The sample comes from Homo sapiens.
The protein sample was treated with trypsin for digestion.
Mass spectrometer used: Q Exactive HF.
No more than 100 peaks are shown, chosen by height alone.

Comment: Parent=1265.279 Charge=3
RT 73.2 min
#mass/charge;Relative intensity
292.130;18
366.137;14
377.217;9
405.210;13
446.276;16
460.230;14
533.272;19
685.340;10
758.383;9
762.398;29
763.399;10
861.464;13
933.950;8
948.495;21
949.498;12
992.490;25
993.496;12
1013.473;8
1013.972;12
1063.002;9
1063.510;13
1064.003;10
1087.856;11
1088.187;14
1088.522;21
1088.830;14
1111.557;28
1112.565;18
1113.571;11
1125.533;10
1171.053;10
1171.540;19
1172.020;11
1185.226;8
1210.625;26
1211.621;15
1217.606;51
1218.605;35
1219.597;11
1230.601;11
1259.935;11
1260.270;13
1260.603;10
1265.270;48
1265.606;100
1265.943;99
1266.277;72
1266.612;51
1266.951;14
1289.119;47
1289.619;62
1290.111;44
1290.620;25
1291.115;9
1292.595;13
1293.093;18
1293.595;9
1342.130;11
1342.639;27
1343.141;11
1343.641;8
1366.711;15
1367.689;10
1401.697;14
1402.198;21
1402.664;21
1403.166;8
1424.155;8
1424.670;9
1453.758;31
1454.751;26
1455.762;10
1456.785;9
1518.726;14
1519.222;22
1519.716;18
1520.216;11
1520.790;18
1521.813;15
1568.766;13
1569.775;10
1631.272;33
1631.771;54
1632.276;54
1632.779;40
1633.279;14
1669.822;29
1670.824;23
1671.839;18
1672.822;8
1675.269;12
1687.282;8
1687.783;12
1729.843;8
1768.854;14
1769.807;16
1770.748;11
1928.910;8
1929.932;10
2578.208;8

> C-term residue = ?
It is lysine (K).

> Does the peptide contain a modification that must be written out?
Yes, record carbamidomethylation on C18.

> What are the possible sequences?
AAVYQPQPHPQPPPYGHC(+57.02)VTDSGVVYSVGMQWLK (confidence 0.99)

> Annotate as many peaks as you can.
[(292.130, "internal YQ"), (377.217, "a4"), (405.210, "b4"), (446.276, "y3"), (460.230, "internal PQPH"), (533.272, "b5"), (685.340, "internal PQPHPQ"), (758.383, "b7"), (762.398, "y6"), (763.399, "y6 M+1"), (861.464, "y7"), (948.495, "y8"), (949.498, "y8 M+1"), (992.490, "b9"), (993.496, "b9 M+1"), (1013.473, "b18++"), (1013.972, "b18++ M+1"), (1063.002, "b19++"), (1063.510, "b19++ M+1"), (1064.003, "b19++ M+2"), (1111.557, "y9"), (1112.565, "y9 M+1"), (1113.571, "y9 M+2"), (1171.053, "b21++"), (1210.625, "y10"), (1211.621, "y10 M+1"), (1217.606, "b11"), (1218.605, "b11 M+1"), (1265.270, "precursor+++"), (1265.606, "precursor+++ M+1"), (1265.943, "precursor+++ M+2"), (1266.277, "precursor+++ M+3"), (1289.119, "y23++"), (1289.619, "y23++ M+1"), (1290.111, "y23++ M+2"), (1290.620, "y23++ M+3"), (1292.595, "b24++"), (1293.093, "b24++ M+1"), (1293.595, "b24++ M+2"), (1342.130, "b25++"), (1342.639, "b25++ M+1"), (1343.141, "b25++ M+2"), (1343.641, "b25++ M+3"), (1366.711, "y12"), (1453.758, "y13"), (1454.751, "y13 M+1"), (1455.762, "y13 M+2"), (1518.726, "y27++"), (1519.222, "y27++ M+1"), (1519.716, "y27++ M+2"), (1520.216, "y27++ M+3"), (1568.766, "y14"), (1569.775, "y14 M+1"), (1631.272, "y29++"), (1631.771, "y29++ M+1"), (1632.276, "y29++ M+2"), (1632.779, "y29++ M+3"), (1669.822, "y15"), (1670.824, "y15 M+1"), (1671.839, "y15 M+2"), (1928.910, "y17")]

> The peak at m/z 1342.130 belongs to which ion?
Assignment for m/z 1342.130: b25++, i.e. the first 25 residues (AAVYQPQPHPQPPPYGHCVTDSGVV), charge 2+.

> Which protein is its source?
Fibronectin (FN1, P02751), residues 291 to 324.

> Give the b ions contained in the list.
b4, b5, b7, b9, b11, b18, b19, b21, b24 and b25.

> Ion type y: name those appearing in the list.
y3, y6, y7, y8, y9, y10, y12, y13, y14, y15, y17, y23, y27 and y29.